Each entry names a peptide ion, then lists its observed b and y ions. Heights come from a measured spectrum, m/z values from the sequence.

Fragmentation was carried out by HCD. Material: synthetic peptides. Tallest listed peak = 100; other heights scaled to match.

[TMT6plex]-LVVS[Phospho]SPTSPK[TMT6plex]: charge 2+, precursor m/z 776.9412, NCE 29
343.254/77.0 [b(1)]; 376.276/53.0 [y(1)]; 442.323/79.0 [b(2)]; 473.328/100.0 [y(2)]; 541.391/39.0 [b(3)]; 560.361/18.0 [y(3)]; 661.408/5.0 [y(4)]; 758.461/46.0 [y(5)];
845.493/30.0 [y(6)]; 1012.491/5.0 [y(7)]

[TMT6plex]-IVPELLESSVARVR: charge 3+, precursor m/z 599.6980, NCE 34
175.119/57.0 [y(1)]; 215.648/2.0 [y(3)^2]; 251.166/3.0 [y(4)^2]; 274.187/7.0 [y(2)]; 300.701/6.0 [y(5)^2]; 343.254/31.0 [b(1)]; 344.217/8.0 [y(6)^2]; 387.733/100.0 [y(7)^2];
430.288/3.0 [y(3)]; 442.323/51.0 [b(2)]; 452.254/13.0 [y(8)^2]; 501.326/11.0 [y(4)]; 508.796/13.0 [y(9)^2]; 565.338/49.0 [y(10)^2]; 668.418/75.0 [b(4)]; 678.386/43.0 [y(12)^2];
687.426/8.0 [y(6)]; 727.920/31.0 [y(13)^2]; 762.453/23.0 [b(12)^2]; 774.458/14.0 [y(7)]; 781.502/61.0 [b(5)]; 811.988/25.0 [b(13)^2]; 894.586/10.0 [b(6)]; 903.501/9.0 [y(8)];
1016.585/2.0 [y(9)]; 1023.629/9.0 [b(7)]

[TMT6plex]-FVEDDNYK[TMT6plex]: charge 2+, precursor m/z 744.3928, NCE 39
376.276/56.0 [y(1)]; 377.239/100.0 [b(1)]; 476.307/34.0 [b(2)]; 539.339/24.0 [y(2)]; 605.350/21.0 [b(3)]; 653.382/40.0 [y(3)]; 720.377/32.0 [b(4)]; 768.409/20.0 [y(4)];
835.404/32.0 [b(5)]; 883.436/11.0 [y(5)]; 949.446/12.0 [b(6)]; 1012.478/11.0 [y(6)]; 1111.547/9.0 [y(7)]

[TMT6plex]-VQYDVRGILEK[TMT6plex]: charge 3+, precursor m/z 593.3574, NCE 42
329.239/23.0 [b(1)]; 376.276/22.0 [y(1)]; 457.297/21.0 [b(2)]; 472.808/4.0 [y(6)^2]; 495.782/4.0 [b(6)^2]; 505.318/20.0 [y(2)]; 522.342/100.0 [y(7)^2]; 524.293/2.0 [b(7)^2];
618.402/20.0 [y(3)]; 620.361/6.0 [b(3)]; 637.377/3.0 [b(9)^2]; 661.388/1.0 [y(9)^2]; 701.898/2.0 [b(10)^2]; 725.417/5.0 [y(10)^2]; 731.486/3.0 [y(4)]; 735.387/54.0 [b(4)];
788.508/14.0 [y(5)]; 834.456/3.0 [b(5)]

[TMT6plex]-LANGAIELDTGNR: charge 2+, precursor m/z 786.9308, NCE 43
175.119/64.0 [y(1)]; 289.162/6.0 [y(2)]; 343.254/65.0 [b(1)]; 346.183/14.0 [y(3)]; 414.291/31.0 [b(2)]; 447.231/100.0 [y(4)]; 528.334/29.0 [b(3)]; 562.258/6.0 [y(5)];
585.356/61.0 [b(4)]; 656.393/67.0 [b(5)]; 675.342/8.0 [y(6)]; 769.477/15.0 [b(6)]; 898.520/13.0 [b(7)]; 1230.607/4.0 [y(12)]

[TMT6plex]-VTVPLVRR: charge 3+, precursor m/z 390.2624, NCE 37
175.119/61.0 [y(1)]; 215.648/2.0 [y(3)^2]; 320.716/34.0 [y(5)^2]; 329.239/49.0 [b(1)]; 331.220/3.0 [y(2)]; 370.250/7.0 [y(6)^2]; 420.774/5.0 [y(7)^2]; 430.288/100.0 [y(3)];
497.834/1.0 [b(7)^2]; 529.355/46.0 [b(3)]; 543.373/7.0 [y(4)]; 626.407/1.0 [b(4)]; 640.425/34.0 [y(5)]; 739.494/8.0 [y(6)]; 840.541/6.0 [y(7)]

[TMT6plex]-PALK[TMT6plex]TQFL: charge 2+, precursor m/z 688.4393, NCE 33
132.102/1.0 [y(1)]; 279.170/4.0 [y(2)]; 327.223/1.0 [b(1)]; 398.260/21.0 [b(2)]; 434.805/29.0 [b(4)^2]; 485.328/20.0 [b(5)^2]; 508.277/2.0 [y(4)]; 511.344/17.0 [b(3)];
549.358/100.0 [b(6)^2]; 622.892/80.0 [b(7)^2]; 865.534/19.0 [y(5)]; 868.602/7.0 [b(4)]; 969.650/3.0 [b(5)]; 978.619/11.0 [y(6)]; 1049.656/6.0 [y(7)]

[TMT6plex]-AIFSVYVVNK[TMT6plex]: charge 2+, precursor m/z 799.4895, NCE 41
301.207/100.0 [b(1)]; 376.276/29.0 [y(1)]; 414.291/58.0 [b(2)]; 490.319/36.0 [y(2)]; 561.360/39.0 [b(3)]; 589.387/32.0 [y(3)]; 648.392/60.0 [b(4)]; 649.390/11.0 [y(9)^2];
688.456/16.0 [y(4)]; 747.460/39.0 [b(5)]; 851.519/17.0 [y(5)]; 910.524/36.0 [b(6)]; 950.587/4.0 [y(6)]; 1009.592/14.0 [b(7)]; 1037.619/6.0 [y(7)]; 1108.660/4.0 [b(8)];
1184.688/5.0 [y(8)]; 1297.772/2.0 [y(9)]

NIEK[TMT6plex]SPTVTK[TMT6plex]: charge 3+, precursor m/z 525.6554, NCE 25
228.134/40.0 [b(2)]; 239.165/4.0 [y(2)^2]; 357.177/13.0 [b(3)]; 357.721/23.0 [b(4)^2]; 376.276/48.0 [y(1)]; 387.750/91.0 [y(5)^2]; 401.237/32.0 [b(5)^2]; 431.266/10.0 [y(6)^2];
449.763/9.0 [b(6)^2]; 477.323/96.0 [y(2)]; 500.287/17.0 [b(7)^2]; 549.821/10.0 [b(8)^2]; 576.392/40.0 [y(3)]; 609.895/33.0 [y(7)^2]; 674.416/85.0 [y(8)^2]; 677.440/32.0 [y(4)];
774.492/100.0 [y(5)]; 801.467/51.0 [b(5)]; 861.524/22.0 [y(6)]

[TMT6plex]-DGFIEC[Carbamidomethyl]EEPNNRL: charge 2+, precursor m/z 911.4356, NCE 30
288.203/3.0 [y(2)]; 345.197/70.0 [b(1)]; 402.219/15.0 [b(2)]; 549.287/39.0 [b(3)]; 613.342/100.0 [y(5)]; 662.371/30.0 [b(4)]; 742.384/30.0 [y(6)]; 791.414/39.0 [b(5)];
845.888/27.0 [b(12)^2]; 871.427/10.0 [y(7)]; 951.444/12.0 [b(6)]; 1031.458/26.0 [y(8)]; 1080.487/33.0 [b(7)]; 1160.500/20.0 [y(9)]; 1209.530/71.0 [b(8)]; 1273.584/15.0 [y(10)];
1420.653/10.0 [y(11)]; 1477.674/37.0 [y(12)]

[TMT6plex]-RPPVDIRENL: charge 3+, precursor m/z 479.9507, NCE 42
132.102/6.0 [y(1)]; 193.639/6.0 [b(1)^2]; 242.166/2.0 [b(2)^2]; 246.145/1.0 [y(2)]; 290.692/2.0 [b(3)^2]; 340.226/4.0 [b(4)^2]; 386.271/5.0 [b(1)]; 397.740/100.0 [b(5)^2];
454.282/10.0 [b(6)^2]; 478.264/1.0 [y(8)^2]; 526.790/2.0 [y(9)^2]; 531.289/19.0 [y(4)]; 596.854/1.0 [b(8)^2]; 644.373/23.0 [y(5)]; 759.400/11.0 [y(6)]; 794.472/3.0 [b(5)];
858.468/2.0 [y(7)]; 907.556/1.0 [b(6)]; 955.521/2.0 [y(8)]; 1052.573/3.0 [y(9)]